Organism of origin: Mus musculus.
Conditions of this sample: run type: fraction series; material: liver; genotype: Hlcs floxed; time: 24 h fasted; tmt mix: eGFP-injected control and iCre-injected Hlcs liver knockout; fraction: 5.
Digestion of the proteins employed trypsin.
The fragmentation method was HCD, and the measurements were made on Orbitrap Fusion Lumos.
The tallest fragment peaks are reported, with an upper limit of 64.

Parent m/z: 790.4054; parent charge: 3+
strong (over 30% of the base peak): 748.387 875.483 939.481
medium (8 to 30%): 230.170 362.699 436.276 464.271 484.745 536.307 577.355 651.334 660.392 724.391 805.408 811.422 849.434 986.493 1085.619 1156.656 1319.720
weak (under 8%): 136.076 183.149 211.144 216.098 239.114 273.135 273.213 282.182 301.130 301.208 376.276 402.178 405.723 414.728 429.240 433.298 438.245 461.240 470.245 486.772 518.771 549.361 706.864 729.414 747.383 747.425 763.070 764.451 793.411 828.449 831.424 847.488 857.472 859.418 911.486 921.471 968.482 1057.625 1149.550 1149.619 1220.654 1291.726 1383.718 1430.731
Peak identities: 376.276 y1 | 433.298 y2 | 536.307 y3 | 651.334 y4 | 748.387 y5 | 849.434 y6 | 986.493 y7 | 1149.550 y8 | 1430.731 y11 | 301.208 b1 | 464.271 b2 | 577.355 b3 | 724.391 b4 | 811.422 b5 | 939.481 b6 | 1149.619 b8 | 1220.654 b9 | 1383.718 b10 | 831.424 y6-H2O | 968.482 y7-H2O | 484.745 y7-H2O++ | 706.864 y11-H2O++ | 660.392 b4-CH4SO | 747.425 b5-CH4SO | 793.411 b5-H2O | 875.483 b6-CH4SO | 921.471 b6-H2O | 1085.619 b8-CH4SO | 1156.656 b9-CH4SO | 1319.720 b10-CH4SO | 273.213 a1 | 436.276 a2 | 549.361 a3 | 911.486 a6 | 183.149 internal-PL-CO | 211.144 internal-PL | 216.098 internal-SQ | 239.114 internal-HT | 273.135 internal-YH-CO | 282.182 internal-PLA | 301.130 internal-YH | 402.178 internal-YHT | 136.076 Y immonium | 230.170 tag ion
Best candidate: [TMT6plex]-AYLM[Oxidation]SQPLAYHTPDCGK[TMT6plex] (very high)
Mods: a TMT 6/10/11-plex tag on the N-terminus, oxidation on M4 and a TMT 6/10/11-plex tag on K17
Calculated monoisotopic mass: 2368.1961 Da
Explained intensity: 86%
Bond coverage: 15 of 16
Organism: Mus musculus
Order taken from the database: P7-L8